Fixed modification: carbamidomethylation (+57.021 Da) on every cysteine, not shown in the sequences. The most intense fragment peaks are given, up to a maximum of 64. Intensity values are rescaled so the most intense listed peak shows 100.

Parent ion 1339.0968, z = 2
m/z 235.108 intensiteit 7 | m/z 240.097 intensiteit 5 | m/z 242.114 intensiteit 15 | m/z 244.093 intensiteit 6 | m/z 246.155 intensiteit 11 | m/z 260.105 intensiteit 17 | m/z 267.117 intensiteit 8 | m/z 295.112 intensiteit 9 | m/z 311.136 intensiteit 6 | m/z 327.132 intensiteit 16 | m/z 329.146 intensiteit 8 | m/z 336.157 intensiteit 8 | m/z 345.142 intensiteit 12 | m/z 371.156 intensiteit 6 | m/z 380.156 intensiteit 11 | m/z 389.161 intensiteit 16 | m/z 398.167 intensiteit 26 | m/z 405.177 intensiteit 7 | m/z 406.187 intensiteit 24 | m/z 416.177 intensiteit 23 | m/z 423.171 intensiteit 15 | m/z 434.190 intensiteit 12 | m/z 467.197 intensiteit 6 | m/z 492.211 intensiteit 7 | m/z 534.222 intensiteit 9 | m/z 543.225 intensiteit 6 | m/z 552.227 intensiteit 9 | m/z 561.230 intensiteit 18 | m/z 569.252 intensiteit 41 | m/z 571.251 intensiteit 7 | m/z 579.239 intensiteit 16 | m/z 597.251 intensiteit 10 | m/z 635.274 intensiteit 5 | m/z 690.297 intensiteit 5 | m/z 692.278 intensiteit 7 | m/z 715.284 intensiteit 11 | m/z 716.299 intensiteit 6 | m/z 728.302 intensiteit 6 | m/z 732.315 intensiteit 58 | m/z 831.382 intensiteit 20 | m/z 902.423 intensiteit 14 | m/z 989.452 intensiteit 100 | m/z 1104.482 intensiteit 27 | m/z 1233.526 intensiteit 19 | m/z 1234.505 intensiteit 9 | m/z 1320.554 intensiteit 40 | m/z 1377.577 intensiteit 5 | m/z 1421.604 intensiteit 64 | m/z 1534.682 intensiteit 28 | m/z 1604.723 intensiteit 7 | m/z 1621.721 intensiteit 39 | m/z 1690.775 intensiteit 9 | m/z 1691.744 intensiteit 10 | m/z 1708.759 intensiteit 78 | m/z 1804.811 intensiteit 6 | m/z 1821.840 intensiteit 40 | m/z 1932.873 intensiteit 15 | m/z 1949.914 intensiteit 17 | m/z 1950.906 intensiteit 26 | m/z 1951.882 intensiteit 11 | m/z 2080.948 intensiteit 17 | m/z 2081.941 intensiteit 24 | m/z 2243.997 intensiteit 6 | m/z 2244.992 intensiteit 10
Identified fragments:
m/z 235.108: int AY
m/z 244.093: b3-H2O
m/z 246.155: y2
m/z 260.105: int MQ
m/z 267.117: int YM-CO
m/z 295.112: int YM
m/z 336.157: int TAY
m/z 345.142: b4-H2O
m/z 389.161: y3-NH3
m/z 406.187: y3
m/z 416.177: b5-H2O
m/z 423.171: int YMQ
m/z 434.190: b5
m/z 467.197: int TAYM
m/z 552.227: y4-NH3
m/z 569.252: y4
m/z 579.239: b6-H2O
m/z 597.251: b6
m/z 715.284: y5-NH3
m/z 728.302: b7
m/z 732.315: y5
m/z 831.382: y6
m/z 902.423: y7
m/z 989.452: y8
m/z 1104.482: y9
m/z 1233.526: y10
m/z 1320.554: y11
m/z 1421.604: y12
m/z 1534.682: y13
m/z 1621.721: y14
m/z 1691.744: y15-NH3
m/z 1708.759: y15
m/z 1804.811: y16-NH3
m/z 1821.840: y16
m/z 1932.873: y17-NH3
m/z 1949.914: y17
m/z 1950.906: y17 iso1
m/z 2080.948: y18
m/z 2081.941: y18 iso1
m/z 2243.997: y19
m/z 2244.992: y19 iso1
First choice: SSSTAYMQLSSLTSEDSAVYYCAR
How sure: almost certain
Share of listed intensity explained: 81%; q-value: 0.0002

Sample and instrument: The protease used was trypsin. Acquisition: HCD on Q Exactive.